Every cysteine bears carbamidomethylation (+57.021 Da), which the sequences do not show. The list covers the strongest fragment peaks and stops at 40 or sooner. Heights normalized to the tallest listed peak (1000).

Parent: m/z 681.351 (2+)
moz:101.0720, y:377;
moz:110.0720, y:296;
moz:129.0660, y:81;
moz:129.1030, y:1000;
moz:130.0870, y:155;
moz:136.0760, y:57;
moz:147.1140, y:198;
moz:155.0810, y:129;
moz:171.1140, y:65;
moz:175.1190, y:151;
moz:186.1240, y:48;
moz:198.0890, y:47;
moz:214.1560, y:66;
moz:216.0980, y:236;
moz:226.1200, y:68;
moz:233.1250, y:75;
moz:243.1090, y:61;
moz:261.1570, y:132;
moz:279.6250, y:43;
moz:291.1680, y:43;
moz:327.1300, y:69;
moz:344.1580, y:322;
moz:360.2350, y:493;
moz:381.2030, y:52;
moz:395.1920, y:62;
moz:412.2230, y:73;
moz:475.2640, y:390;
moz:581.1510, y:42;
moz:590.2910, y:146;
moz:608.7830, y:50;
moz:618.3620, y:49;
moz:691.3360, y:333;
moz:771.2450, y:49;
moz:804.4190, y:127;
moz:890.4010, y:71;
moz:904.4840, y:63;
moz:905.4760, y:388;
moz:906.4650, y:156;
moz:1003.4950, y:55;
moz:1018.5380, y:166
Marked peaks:
- y1, 175.12
- y3, 360.24
- y4, 475.26
- y5, 590.29
- y6, 691.34
- y7, 804.42
- y8, 905.48
- y9, 1018.54
- b2, 216.10
- b3, 344.16
- b2-H2O, 198.09
- b3-NH3, 327.13
- KG internal, 186.12
- NQ internal, 243.11
- imm(Q), 101.07
Call: TNQITITN(deam)DKGR
How sure: 99%
Mods: deamidation on N8; Share of listed intensity explained: 52%; Backbone bonds with an ion: 9 of 11; Organism: Neurospora crassa; Precursor neutral mass: 1360.687 Da; Residues the ladder does not order: T1-N2, K10-G11

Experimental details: The sample was taken from Neurospora crassa. Experimental condition: strain: FGSC 2489; genotype: wild type; medium: Vogel's salts, pre-grown on 2% sucrose; treatment: cellobiose; dose: 0.5%; time: 2 minute. For digestion, trypsin was used. The spectra were recorded on Q Exactive.